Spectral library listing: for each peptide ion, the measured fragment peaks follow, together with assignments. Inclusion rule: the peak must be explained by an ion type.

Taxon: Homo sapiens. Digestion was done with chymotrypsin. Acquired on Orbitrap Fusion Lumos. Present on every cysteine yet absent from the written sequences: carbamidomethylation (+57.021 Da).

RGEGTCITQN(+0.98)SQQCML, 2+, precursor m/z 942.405
101.071=0.10 [Q immonium]
104.052=0.21 [M immonium]
133.042=0.19 [C(cam) immonium]
263.142=0.24 [y2]
264.084=0.17 [int. CM-CO]
289.095=0.24 [int. QC]
292.078=0.20 [int. CM]
343.168=0.17 [b3]
423.171=0.32 [y3]
501.243=0.18 [b5]
502.236=0.14 [b9++]
533.221=0.23 [y4-H2O]
658.294=0.16 [b12-H2O++]
661.277=0.36 [b6]
746.362=0.66 [a7]
774.353=1.00 [b7]
811.344=0.17 [b14++]
847.409=0.24 [a8]
875.406=0.62 [b8]
975.464=0.33 [a9]
1003.454=0.99 [b9]
1118.495=0.64 [b10]
1205.525=0.40 [b11]
1333.583=0.38 [b12]
1461.631=0.41 [b13]
ID confidence: near certain

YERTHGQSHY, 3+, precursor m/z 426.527
110.071=0.60 [H immonium]
136.076=1.00 [Y immonium]
182.079=0.25 [y1]
265.117=0.09 [a2]
319.139=0.15 [y2]
344.161=0.11 [b5++]
420.854=0.14 [prec-NH3+++]
436.701=0.15 [b7++]
557.755=0.18 [y9++]
591.252=0.11 [y5]
941.424=0.12 [b8-H2O]
ID confidence: near certain

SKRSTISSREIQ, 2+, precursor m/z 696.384
130.050=0.02 [y1-NH3]
147.077=0.06 [y1]
216.134=0.03 [b2]
260.161=0.03 [y2]
355.208=0.02 [b3-NH3]
372.236=0.07 [b3]
459.263=0.01 [b4]
493.772=0.01 [b9-NH3++]
502.287=0.07 [b9++]
558.294=0.09 [b10-NH3++]
560.311=0.01 [b5]
566.807=0.17 [b10++]
580.304=0.01 [y10-NH3++]
588.820=0.06 [y10++]
614.837=0.06 [b11-NH3++]
623.349=0.17 [b11++]
644.355=0.01 [y11-NH3++]
652.861=0.01 [y11++]
673.393=0.03 [b6]
687.380=0.24 [prec-H2O++]
687.872=1.00 [prec-NH3++]
719.367=0.06 [y6]
742.430=0.01 [b7-H2O]
832.458=0.03 [y7]
933.495=0.05 [y8]
986.548=0.01 [b9-NH3]
1003.521=0.01 [y9-NH3]
1020.534=0.18 [y9]
1115.583=0.07 [b10-NH3]
1159.608=0.06 [y10-NH3]
1228.673=0.04 [b11-NH3]
ID confidence: near certain

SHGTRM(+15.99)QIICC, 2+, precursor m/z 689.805
110.071=0.39 [H immonium]
179.048=0.12 [y1]
195.088=0.12 [int. HG]
197.102=0.15 [a2]
225.098=0.49 [b2]
321.066=0.21 [y2-H2O]
339.079=1.00 [y2]
407.686=0.18 [b7++]
464.228=0.34 [b8++]
520.768=0.29 [b9++]
927.436=0.21 [b8]
976.527=0.20 [b9-CH4SO]
1040.530=0.37 [b9]
1090.506=0.25 [y9-CH4SO]
1154.505=0.28 [y9]
ID confidence: near certain